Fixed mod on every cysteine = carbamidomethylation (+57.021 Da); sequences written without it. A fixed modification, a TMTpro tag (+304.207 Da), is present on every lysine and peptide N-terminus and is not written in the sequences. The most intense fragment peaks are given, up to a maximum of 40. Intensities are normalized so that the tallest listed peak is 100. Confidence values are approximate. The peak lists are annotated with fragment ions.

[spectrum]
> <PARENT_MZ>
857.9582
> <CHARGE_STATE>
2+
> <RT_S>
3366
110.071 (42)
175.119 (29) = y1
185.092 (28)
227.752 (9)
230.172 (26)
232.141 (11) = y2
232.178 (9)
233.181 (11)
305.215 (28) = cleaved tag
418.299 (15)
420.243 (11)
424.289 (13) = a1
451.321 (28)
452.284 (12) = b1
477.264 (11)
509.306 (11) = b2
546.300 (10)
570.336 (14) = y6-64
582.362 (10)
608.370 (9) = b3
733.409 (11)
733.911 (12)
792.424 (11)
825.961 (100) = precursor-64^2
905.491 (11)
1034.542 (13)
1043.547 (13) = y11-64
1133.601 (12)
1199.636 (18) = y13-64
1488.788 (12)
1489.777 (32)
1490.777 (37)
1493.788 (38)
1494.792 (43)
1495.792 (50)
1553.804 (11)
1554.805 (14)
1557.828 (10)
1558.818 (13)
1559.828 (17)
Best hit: FGVSSVAEAM(ox)ALGR [good]
Calculated monoisotopic mass: 1713.9044 Da
Error: -1.5 ppm
Protein match: DNA polymerase delta catalytic subunit (POLD1, P28340)
Location: 763-776
Protein's organism: Homo sapiens
Measured neutral mass: 1713.902 Da
Residues the ladder does not order: S4-L12

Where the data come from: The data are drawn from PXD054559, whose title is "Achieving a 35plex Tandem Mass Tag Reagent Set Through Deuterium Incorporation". Organism: Homo sapiens. Conditions of this sample: material: cells. Cleaved with trypsin. Fragmentation was carried out by HCD.